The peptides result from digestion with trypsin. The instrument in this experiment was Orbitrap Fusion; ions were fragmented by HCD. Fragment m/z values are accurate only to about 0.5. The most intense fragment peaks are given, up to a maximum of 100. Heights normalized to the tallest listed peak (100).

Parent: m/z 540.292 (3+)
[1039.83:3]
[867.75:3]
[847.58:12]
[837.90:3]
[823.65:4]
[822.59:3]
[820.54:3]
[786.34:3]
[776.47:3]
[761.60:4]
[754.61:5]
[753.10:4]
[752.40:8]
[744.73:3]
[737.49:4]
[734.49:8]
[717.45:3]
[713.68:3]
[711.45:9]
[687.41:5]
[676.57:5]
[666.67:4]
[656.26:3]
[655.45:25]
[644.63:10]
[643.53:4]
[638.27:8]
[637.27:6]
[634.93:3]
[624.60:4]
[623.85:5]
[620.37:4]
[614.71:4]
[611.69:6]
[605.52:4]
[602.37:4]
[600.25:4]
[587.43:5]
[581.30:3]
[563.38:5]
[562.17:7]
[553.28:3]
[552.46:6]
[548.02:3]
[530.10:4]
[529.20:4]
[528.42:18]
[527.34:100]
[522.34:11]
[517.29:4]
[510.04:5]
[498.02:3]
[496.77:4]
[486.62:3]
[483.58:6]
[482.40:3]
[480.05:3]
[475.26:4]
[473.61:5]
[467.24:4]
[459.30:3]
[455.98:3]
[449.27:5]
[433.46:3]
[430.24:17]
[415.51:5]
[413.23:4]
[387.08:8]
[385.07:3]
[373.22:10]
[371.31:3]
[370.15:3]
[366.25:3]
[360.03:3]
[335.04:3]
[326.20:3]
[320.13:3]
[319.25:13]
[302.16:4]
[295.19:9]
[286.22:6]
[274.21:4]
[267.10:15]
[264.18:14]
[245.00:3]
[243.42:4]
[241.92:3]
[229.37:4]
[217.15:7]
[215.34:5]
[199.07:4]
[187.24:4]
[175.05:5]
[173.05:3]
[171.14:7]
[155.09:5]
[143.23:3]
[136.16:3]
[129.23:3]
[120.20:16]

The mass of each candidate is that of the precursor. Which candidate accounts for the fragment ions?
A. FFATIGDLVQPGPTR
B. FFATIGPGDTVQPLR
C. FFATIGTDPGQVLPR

A. b and y ions matched to peaks: 16 for A, 9 for B and 9 for C.

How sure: very high
Assigned peaks: y5 527.34; y6 655.45; y5 13C 528.42; y4 430.24; imm F 120.20; a2 267.10; y5++ 264.18; b6++ or y6-H2O++ 319.25; y3 373.22; b2 295.19; b7 752.40; b4-H2O 449.27; b4 467.24; y6 13C 656.26; b3 366.25